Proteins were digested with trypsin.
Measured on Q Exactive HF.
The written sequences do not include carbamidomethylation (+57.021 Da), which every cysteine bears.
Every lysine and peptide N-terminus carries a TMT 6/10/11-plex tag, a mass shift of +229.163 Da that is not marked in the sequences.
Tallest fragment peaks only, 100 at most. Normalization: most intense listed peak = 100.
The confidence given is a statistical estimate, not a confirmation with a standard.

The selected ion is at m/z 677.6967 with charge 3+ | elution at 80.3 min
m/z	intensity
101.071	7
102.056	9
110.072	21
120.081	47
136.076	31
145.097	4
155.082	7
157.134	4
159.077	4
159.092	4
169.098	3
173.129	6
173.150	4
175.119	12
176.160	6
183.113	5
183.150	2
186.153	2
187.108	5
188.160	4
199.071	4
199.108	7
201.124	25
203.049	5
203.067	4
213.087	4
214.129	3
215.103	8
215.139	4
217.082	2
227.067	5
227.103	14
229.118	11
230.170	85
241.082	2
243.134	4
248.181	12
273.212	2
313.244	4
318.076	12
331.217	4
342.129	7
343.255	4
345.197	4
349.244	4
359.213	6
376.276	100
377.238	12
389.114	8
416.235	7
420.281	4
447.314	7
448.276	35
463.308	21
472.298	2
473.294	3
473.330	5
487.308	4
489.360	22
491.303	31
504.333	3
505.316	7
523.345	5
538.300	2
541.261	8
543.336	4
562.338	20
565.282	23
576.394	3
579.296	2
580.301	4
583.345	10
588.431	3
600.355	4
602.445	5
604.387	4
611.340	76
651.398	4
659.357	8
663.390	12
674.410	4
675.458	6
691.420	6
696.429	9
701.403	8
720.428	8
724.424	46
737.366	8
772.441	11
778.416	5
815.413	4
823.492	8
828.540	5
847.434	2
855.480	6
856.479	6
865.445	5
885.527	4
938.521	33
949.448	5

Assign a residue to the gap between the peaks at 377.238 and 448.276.
The difference is 71.038, which corresponds to alanine (A), residue mass 71.037.

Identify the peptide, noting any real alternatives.
FAYIVDLDSDTADK (almost certain, 99%)

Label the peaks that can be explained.
immonium F = 120.08; immonium Y = 136.08; internal-VD-CO = 187.11; internal-DT-H2O = 199.07; internal-DL-CO = 201.12; internal-DS = 203.07; internal-VD = 215.10; internal-DT = 217.08; internal-DL = 229.12; tag ion = 230.17; a1+ = 349.24; y1+ = 376.28; b1+ = 377.24; a2+ = 420.28; b2+ = 448.28; y2-H2O+ = 473.29; y2+ = 491.30; y3+ = 562.34; a3+ = 583.35; b3+ = 611.34; y4+ = 663.39; a4+ = 696.43; b4+ = 724.42; y5+ = 778.42; b5+ = 823.49; y6-H2O+ = 847.43; y6+ = 865.45; b6+ = 938.52

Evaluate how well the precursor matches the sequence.
The m/z calculates to 677.6944, so the error is +3.4 ppm.